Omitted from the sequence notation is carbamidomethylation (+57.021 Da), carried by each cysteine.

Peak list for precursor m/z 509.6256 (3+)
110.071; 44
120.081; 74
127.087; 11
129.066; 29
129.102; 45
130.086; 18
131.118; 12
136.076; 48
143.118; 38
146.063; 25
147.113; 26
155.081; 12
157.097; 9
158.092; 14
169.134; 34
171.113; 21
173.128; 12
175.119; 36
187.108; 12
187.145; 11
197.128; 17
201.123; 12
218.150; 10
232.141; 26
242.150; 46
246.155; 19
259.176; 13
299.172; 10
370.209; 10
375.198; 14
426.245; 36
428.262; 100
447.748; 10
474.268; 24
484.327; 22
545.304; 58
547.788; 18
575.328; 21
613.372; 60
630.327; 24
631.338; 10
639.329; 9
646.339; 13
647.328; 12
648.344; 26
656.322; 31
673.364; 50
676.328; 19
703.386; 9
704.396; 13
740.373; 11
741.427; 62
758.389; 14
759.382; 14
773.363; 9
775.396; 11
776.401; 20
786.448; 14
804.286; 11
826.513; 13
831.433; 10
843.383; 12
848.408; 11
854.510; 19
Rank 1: RLTLEQLQAVEAR [0.99]
Mods: none | Formula: C65H115N21O21 | Matched intensity: 29% | Protein: U8 snoRNA-decapping enzyme (Nudt16, Q6P3D0) | Neutral mass: 1525.855 Da
Annotated peaks: [(741.427, "b6"), (613.372, "b5"), (545.304, "y5"), (673.364, "y6"), (175.119, "y1"), (474.268, "y4"), (484.327, "b4"), (246.155, "y2"), (854.510, "b7"), (375.198, "y3"), (786.448, "y7"), (158.092, "y1-NH3"), (826.513, "a7"), (127.087, "b2-NH3++"), (370.209, "int. QLQ"), (299.172, "int. QAV")]

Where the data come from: The study's record names Homo sapiens and Mus musculus. The sample: strain: C57BL/6; material: cerebellum; genotype: Sacs knockout; extract: whole tissue lysate (8 M urea); method: Orbitrap Exploris 480. Protease for the digest: trypsin. The peptide ions were fragmented by HCD.